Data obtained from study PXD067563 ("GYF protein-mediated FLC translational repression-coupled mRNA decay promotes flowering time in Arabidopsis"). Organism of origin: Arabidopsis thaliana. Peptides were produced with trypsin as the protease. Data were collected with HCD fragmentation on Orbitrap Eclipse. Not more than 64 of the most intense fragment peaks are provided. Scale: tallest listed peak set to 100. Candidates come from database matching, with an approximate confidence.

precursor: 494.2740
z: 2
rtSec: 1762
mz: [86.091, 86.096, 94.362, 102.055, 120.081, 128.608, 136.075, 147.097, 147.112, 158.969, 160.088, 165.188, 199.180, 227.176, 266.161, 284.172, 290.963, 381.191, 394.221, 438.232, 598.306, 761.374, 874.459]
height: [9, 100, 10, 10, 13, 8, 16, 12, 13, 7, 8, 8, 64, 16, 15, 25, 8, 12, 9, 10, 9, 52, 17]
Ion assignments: {"86.10": "L/I immonium", "136.08": "Y immonium", "147.11": "y1+", "199.18": "a2+", "227.18": "b2+", "266.16": "y2-H2O+", "284.17": "y2+", "381.19": "y5++", "394.22": "y3-H2O+", "598.31": "y4+", "761.37": "y5+", "874.46": "y6+"}
Likeliest peptide: ILYWQHK
Confidence in the match: 0.99
Modifications: none | Chemical formula: C49H70N12O10 | Error: -0.3 ppm | Order not fixed by the main ion series: W4-Q5